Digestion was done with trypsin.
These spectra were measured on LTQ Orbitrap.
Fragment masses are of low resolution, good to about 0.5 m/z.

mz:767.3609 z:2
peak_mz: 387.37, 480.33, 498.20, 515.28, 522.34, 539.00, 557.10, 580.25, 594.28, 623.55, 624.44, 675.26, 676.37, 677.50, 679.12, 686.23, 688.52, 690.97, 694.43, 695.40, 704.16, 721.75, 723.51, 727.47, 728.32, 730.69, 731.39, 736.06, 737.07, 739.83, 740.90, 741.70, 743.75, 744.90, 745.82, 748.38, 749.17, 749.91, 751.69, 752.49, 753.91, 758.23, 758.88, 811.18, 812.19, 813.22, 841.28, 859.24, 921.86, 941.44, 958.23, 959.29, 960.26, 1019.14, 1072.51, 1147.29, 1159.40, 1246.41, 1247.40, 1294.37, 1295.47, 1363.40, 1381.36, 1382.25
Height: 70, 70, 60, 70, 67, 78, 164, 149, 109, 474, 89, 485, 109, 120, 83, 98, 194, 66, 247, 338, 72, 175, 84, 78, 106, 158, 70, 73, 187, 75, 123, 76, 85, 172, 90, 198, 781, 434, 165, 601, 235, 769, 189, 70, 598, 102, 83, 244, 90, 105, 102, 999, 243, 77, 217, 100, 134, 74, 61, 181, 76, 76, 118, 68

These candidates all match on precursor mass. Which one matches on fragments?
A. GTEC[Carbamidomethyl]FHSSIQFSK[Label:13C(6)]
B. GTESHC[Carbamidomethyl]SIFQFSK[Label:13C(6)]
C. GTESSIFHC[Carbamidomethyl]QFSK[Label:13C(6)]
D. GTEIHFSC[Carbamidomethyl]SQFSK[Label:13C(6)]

(C)

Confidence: confident, 99%
Annotation: y7(2+) = 480.33, y4-NH3 = 498.20, y4 = 515.28, b6-H2O = 557.10, y9(2+) = 580.25, y10(2+) = 623.55, y5 = 675.26, y5 M+1 = 676.37, y11(2+) = 688.52, b7-H2O = 704.16, prec-H2O(2+) = 758.23, y6 = 812.19, y6 M+1 = 813.22, b8-H2O = 841.28, b8 = 859.24, y7 = 959.29, y7 M+1 = 960.26, b9 = 1019.14, y8 = 1072.51, b10 = 1147.29, y9 = 1159.40, y10 = 1246.41, y10 M+1 = 1247.40, b11 = 1294.37, b11 M+1 = 1295.47, b12-H2O = 1363.40, b12 = 1381.36, b12 M+1 = 1382.25